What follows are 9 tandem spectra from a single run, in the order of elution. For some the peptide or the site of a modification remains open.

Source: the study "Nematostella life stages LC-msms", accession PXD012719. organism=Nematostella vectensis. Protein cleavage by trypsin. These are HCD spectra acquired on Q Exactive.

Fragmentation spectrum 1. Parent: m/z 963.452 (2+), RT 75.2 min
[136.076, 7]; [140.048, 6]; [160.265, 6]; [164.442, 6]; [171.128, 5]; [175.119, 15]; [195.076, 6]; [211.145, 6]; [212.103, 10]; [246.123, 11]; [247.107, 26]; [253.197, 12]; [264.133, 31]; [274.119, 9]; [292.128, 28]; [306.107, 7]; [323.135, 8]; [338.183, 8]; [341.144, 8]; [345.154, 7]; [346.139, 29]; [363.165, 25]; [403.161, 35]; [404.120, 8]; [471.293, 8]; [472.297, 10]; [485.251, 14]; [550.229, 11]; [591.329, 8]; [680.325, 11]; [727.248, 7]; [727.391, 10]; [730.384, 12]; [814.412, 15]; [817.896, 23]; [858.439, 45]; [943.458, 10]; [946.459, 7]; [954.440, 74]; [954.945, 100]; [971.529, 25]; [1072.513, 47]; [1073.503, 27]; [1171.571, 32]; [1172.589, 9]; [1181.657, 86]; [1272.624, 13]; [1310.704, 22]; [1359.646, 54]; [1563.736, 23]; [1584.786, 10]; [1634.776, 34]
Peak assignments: [(175.119, "y1+"), (338.183, "y2+"), (485.251, "y3+"), (727.391, "y5+"), (814.412, "y6+"), (943.458, "y7+"), (1072.513, "y8+"), (1171.571, "y9+"), (1272.624, "y10+"), (1359.646, "y11+"), (680.325, "y11++"), (1563.736, "y13+"), (1634.776, "y14+"), (817.896, "y14++"), (292.128, "b2+"), (363.165, "b3+"), (274.119, "b2-H2O+"), (345.154, "b3-H2O+"), (346.139, "b3-NH3+"), (403.161, "b4-NH3+"), (550.229, "b5-NH3+"), (264.133, "a2+"), (954.440, "prec-H2O++"), (954.945, "prec-NH3++"), (136.076, "immonium Y")]
Likeliest peptide: QYAGFSTVEESNKFYR (high)
Measured neutral mass: 1924.889 Da

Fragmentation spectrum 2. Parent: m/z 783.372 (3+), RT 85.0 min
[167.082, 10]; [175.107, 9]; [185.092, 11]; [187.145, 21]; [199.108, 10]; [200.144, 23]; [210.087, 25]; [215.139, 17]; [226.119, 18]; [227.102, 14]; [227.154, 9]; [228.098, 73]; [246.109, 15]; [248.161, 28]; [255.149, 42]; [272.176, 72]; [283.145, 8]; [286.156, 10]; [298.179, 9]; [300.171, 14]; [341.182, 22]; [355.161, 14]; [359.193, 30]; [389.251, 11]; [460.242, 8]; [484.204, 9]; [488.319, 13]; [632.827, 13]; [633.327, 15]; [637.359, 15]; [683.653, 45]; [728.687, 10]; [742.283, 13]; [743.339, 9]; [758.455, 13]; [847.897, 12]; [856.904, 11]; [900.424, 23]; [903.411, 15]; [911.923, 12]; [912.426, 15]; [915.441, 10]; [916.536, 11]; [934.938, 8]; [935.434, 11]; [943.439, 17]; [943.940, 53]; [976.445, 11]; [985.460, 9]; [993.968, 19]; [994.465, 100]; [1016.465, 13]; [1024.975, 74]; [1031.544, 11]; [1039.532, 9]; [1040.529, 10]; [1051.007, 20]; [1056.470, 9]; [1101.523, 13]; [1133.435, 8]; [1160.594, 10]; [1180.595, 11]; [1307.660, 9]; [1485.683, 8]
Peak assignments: [(389.251, "y3+"), (488.319, "y4+"), (758.455, "y7+"), (916.536, "y9+"), (1031.544, "y10+"), (1160.594, "y11+"), (1307.660, "y12+"), (847.897, "y15++"), (911.923, "y16++"), (976.445, "y17++"), (1024.975, "y18++"), (683.653, "y18+++"), (300.171, "b2+"), (912.426, "b7+"), (1101.523, "b19++"), (903.411, "y16-NH3++"), (1016.465, "y18-NH3++"), (272.176, "a2+"), (355.161, "int PEQ"), (484.204, "int PEQE")]
Likeliest peptide: WLPEQEEEFEDSAGNVVNKK (high)
Measured neutral mass: 2347.094 Da

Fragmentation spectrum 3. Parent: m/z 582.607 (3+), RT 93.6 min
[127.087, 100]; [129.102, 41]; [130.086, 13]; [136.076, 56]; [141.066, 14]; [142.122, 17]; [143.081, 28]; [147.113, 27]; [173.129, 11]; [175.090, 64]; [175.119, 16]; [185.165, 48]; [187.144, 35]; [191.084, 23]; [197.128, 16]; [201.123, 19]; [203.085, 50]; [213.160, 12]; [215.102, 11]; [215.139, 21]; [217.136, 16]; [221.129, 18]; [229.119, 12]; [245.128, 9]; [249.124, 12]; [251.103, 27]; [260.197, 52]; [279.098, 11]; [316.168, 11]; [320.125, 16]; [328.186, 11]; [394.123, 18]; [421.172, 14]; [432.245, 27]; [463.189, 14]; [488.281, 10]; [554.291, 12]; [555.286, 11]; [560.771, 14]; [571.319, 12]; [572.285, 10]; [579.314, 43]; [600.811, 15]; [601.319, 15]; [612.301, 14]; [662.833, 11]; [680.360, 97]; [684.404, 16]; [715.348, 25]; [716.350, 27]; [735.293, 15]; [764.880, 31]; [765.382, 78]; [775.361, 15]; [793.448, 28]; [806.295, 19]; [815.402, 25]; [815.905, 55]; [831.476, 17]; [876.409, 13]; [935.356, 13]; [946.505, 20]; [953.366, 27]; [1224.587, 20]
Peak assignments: [(147.113, "y1+"), (260.197, "y2+"), (432.245, "y4+"), (579.314, "y5+"), (680.360, "y6+"), (793.448, "y7+"), (806.295, "b8+"), (953.366, "b9+"), (129.102, "y1-H2O+"), (130.086, "y1-NH3+"), (935.356, "b9-H2O+"), (735.293, "b14-NH3++"), (191.084, "a2+"), (320.125, "int DGF"), (421.172, "int TFGD")]
Likeliest peptide: SMDKDGDGFITFGDLK (fairly high)
Measured neutral mass: 1744.799 Da

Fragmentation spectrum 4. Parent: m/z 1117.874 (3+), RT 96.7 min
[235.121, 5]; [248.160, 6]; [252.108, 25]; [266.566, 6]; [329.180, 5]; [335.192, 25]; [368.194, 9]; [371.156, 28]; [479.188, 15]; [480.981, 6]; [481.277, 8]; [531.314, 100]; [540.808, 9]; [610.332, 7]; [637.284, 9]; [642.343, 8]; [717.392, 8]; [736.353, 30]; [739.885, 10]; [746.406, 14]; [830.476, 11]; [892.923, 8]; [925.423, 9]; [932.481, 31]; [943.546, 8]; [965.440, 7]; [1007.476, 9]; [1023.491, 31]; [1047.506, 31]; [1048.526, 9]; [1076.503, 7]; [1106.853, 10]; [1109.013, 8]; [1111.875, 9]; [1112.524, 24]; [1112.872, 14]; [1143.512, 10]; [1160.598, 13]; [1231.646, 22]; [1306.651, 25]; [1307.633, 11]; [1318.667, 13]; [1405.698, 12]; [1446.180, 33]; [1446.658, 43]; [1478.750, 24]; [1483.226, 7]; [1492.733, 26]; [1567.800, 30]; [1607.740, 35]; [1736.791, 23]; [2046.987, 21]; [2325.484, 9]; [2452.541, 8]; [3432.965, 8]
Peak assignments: [(925.423, "y8+"), (1143.512, "y10+"), (1567.800, "y14+"), (1023.491, "y18++"), (252.108, "b2+"), (637.284, "b5+"), (736.353, "b6+"), (1007.476, "b9+"), (1306.651, "b12+"), (892.923, "b16++"), (1048.526, "b19++"), (371.156, "b3-H2O+"), (1076.503, "b10-H2O+"), (1111.875, "prec-H2O+++"), (479.188, "int PHED")]
Likeliest peptide: HNHTFVPSSSVIPHEDPTLLFANAGMNQYK (fairly high)
Measured neutral mass: 3350.600 Da

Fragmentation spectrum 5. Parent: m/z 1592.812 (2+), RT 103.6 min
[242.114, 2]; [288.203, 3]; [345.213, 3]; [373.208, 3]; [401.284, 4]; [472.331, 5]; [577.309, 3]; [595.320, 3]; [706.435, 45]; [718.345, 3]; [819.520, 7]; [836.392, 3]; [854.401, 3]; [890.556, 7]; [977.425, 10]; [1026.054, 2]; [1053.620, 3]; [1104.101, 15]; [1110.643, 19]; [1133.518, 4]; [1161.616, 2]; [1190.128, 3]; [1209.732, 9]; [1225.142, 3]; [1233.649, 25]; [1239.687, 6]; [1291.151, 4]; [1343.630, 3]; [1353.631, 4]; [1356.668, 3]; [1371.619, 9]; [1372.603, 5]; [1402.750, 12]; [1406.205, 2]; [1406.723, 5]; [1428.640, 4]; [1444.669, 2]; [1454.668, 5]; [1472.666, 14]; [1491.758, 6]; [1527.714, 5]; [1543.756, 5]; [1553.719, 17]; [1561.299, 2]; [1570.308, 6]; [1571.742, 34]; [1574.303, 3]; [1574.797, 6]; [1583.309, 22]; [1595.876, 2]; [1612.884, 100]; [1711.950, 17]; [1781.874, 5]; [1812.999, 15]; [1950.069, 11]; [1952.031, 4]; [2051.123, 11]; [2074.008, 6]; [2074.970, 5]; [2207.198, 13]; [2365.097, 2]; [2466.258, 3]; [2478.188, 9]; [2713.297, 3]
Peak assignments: [(288.203, "y2+"), (401.284, "y3+"), (706.435, "y6+"), (819.520, "y7+"), (890.556, "y8+"), (1053.620, "y9+"), (1110.643, "y10+"), (1239.687, "y11+"), (1402.750, "y12+"), (1612.884, "y14+"), (1711.950, "y15+"), (1812.999, "y16+"), (1950.069, "y17+"), (2051.123, "y18+"), (1026.054, "y18++"), (2207.198, "y20+"), (1104.101, "y20++"), (1161.616, "y21++"), (1190.128, "y22++"), (2466.258, "y23+"), (1233.649, "y23++"), (1291.151, "y24++"), (1406.205, "y26++"), (373.208, "b4+"), (718.345, "b7+"), (977.425, "b10+"), (1133.518, "b12+"), (1371.619, "b14+"), (1472.666, "b15+"), (1571.742, "b16+"), (1781.874, "b18+"), (2365.097, "b23+"), (2478.188, "b24+"), (242.114, "b3-H2O+"), (1454.668, "b15-H2O+"), (1553.719, "b16-H2O+"), (345.213, "a4+"), (1343.630, "a14+"), (1444.669, "a15+"), (1583.309, "prec-H2O++")]
Likeliest peptide: TTGIVMDSGDGVTHTVPIYEGYALPHAIIR as its M+1 isotope (fairly high)
Measured neutral mass: 3183.609 Da (M+1 peak)

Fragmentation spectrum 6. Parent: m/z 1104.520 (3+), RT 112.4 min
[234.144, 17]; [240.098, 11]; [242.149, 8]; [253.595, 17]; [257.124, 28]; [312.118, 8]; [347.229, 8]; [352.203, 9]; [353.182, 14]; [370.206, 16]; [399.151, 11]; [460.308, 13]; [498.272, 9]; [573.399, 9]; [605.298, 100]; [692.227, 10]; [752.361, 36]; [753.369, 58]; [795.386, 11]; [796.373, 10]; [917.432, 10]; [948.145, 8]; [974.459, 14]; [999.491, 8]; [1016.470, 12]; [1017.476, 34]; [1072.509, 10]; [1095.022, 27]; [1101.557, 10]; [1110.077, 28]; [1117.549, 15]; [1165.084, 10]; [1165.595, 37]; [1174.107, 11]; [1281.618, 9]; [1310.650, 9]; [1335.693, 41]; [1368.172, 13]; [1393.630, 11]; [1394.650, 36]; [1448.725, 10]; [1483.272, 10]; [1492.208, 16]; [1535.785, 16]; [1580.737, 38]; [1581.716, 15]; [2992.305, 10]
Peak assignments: [(234.144, "y2+"), (347.229, "y3+"), (460.308, "y4+"), (573.399, "y5+"), (1335.693, "y15+"), (1535.785, "y17+"), (1110.077, "y23++"), (1174.107, "y24++"), (1310.650, "y26++"), (1368.172, "y27++"), (692.227, "b6+"), (1101.557, "y23-NH3++"), (1165.084, "y24-H2O++"), (1165.595, "y24-NH3++"), (312.118, "b3-H2O+"), (399.151, "b4-H2O+")]
Likeliest peptide: EAESC(+57.02)DC(+57.02)IQGFQLTHSLGGGTGSGMGTLLISK (low); else EAESC(+57.02)DC(+57.02)LQGFQLTHSLGGGTGSGMGTLLISK (low)
Leucine and isoleucine cannot be told apart here.
Measured neutral mass: 3310.538 Da

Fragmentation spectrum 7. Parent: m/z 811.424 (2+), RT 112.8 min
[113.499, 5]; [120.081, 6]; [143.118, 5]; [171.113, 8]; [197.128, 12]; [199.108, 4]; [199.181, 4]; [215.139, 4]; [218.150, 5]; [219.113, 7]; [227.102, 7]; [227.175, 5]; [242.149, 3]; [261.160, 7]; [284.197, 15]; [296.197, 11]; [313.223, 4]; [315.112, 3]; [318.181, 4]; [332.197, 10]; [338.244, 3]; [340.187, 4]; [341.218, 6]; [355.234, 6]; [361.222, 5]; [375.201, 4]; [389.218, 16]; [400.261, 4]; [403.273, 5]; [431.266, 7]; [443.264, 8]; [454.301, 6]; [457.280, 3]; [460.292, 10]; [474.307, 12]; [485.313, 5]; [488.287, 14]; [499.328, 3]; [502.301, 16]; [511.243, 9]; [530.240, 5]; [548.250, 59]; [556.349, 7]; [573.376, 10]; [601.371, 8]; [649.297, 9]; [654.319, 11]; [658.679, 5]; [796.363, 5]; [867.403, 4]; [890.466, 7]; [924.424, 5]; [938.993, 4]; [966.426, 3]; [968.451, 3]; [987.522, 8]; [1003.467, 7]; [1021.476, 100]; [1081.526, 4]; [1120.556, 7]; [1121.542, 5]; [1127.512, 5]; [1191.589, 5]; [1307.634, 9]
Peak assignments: [(548.250, "y5+"), (649.297, "y6+"), (796.363, "y7+"), (867.403, "y8+"), (924.424, "y9+"), (1021.476, "y10+"), (511.243, "y10++"), (1120.556, "y11+"), (1191.589, "y12+"), (171.113, "b2+"), (284.197, "b3+"), (431.266, "b4+"), (502.301, "b5+"), (601.371, "b6+"), (530.240, "y5-H2O+"), (1003.467, "y10-H2O+"), (143.118, "a2+"), (403.273, "a4+"), (474.307, "a5+"), (573.376, "a6+"), (197.128, "int VP"), (199.108, "int TP"), (199.181, "int IL-CO"), (219.113, "int FA"), (227.175, "int IL"), (261.160, "int LF"), (315.112, "int PGC(+57.02)"), (318.181, "int FAV"), (332.197, "int LFA"), (120.081, "immonium F")]
Likeliest peptide: GILFAVPGAFTPGC(+57.02)SK (high)
Measured neutral mass: 1620.833 Da

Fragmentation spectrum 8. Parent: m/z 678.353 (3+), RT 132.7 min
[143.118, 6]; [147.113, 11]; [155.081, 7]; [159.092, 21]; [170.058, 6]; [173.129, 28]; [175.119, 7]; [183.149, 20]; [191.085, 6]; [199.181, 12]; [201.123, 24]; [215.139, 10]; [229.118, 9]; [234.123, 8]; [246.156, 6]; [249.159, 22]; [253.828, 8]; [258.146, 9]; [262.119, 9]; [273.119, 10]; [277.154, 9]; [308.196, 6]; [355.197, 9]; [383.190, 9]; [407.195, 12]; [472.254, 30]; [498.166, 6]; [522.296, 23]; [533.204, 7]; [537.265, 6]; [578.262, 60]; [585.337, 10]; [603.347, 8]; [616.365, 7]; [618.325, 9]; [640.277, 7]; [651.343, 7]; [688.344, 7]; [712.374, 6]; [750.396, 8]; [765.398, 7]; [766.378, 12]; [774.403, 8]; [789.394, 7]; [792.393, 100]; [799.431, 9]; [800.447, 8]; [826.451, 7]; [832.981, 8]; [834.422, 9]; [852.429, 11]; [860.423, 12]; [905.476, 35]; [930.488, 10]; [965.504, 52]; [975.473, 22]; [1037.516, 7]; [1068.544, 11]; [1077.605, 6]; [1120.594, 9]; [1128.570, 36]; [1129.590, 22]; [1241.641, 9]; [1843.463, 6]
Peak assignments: [(147.113, "y1+"), (407.195, "y3+"), (578.262, "y5+"), (792.393, "y7+"), (905.476, "y8+"), (1068.544, "y9+"), (262.119, "b2+"), (618.325, "b5+"), (852.429, "b7+"), (965.504, "b8+"), (1128.570, "b9+"), (1241.641, "b10+"), (258.146, "y2-H2O+"), (834.422, "b7-H2O+"), (234.123, "a2+"), (173.129, "int LS-CO"), (201.123, "int LS"), (215.139, "int IT"), (249.159, "int LY-CO"), (273.119, "int TGN"), (277.154, "int LY")]
Likeliest peptide: NFDKLSFLYLITGNMEK (high)
Measured neutral mass: 2032.037 Da

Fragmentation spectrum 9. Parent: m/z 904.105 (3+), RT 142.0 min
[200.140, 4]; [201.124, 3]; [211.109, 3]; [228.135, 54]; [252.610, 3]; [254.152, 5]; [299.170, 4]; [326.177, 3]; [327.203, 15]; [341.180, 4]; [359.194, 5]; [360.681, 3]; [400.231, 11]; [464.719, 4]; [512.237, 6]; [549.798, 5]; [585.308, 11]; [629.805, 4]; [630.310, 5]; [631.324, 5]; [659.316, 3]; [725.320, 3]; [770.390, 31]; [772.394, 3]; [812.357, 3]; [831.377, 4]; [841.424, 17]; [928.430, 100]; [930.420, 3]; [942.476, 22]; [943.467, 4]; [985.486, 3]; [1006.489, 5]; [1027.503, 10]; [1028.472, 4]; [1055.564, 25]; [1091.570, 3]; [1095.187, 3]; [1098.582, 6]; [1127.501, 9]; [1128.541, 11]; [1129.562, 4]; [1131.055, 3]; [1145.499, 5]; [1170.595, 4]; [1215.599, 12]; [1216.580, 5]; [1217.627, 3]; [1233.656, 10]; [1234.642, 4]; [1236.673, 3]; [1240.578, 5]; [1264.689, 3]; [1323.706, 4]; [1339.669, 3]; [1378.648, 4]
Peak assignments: [(831.377, "y6+"), (928.430, "y7+"), (464.719, "y7++"), (1027.503, "y8+"), (1128.541, "y9+"), (1215.599, "y10+"), (1378.648, "y11+"), (228.135, "b2+"), (327.203, "b3+"), (985.486, "b9+"), (1098.582, "b10+"), (211.109, "b2-NH3+"), (200.140, "a2+"), (201.124, "int TV"), (254.152, "int VPG"), (512.237, "int PVEAD")]
Likeliest peptide: VQVPVEADFLYAYSTVPGYYSWR (fairly high)
Measured neutral mass: 2709.293 Da